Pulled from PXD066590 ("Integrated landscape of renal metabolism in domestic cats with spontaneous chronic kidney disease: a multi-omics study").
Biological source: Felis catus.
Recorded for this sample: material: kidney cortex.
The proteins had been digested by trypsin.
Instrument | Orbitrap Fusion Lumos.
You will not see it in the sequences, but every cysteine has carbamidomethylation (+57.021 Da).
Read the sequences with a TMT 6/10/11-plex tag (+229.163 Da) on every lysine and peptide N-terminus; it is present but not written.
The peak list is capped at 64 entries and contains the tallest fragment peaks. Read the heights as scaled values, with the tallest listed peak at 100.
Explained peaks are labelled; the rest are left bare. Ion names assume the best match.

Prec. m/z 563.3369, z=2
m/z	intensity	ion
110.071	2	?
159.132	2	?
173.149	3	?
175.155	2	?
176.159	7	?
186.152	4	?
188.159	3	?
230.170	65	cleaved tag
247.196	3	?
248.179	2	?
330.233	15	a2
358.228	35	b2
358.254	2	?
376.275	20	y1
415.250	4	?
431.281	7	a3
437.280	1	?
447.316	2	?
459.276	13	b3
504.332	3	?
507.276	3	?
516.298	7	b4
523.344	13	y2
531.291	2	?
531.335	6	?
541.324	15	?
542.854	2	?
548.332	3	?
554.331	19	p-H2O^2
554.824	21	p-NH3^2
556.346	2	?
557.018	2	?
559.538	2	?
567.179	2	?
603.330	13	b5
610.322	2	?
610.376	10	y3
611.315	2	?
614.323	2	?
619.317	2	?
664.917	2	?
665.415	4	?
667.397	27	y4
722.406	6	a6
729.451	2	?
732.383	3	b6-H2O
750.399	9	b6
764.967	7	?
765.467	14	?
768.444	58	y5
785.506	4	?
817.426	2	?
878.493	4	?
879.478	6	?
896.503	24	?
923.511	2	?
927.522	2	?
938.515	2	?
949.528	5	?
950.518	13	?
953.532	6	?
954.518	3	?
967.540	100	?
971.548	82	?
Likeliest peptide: GATGSFK 0.99
Modifications: only the fixed ones
Theoretical neutral mass: 1124.6596 Da
Precursor error: -0.3 ppm
Share of listed intensity explained: 48%
Source protein: H15 domain-containing protein (H1-8, A0ABI7X899)
Location: 205-211
Organism: Felis catus
Measured neutral mass: 1124.659 Da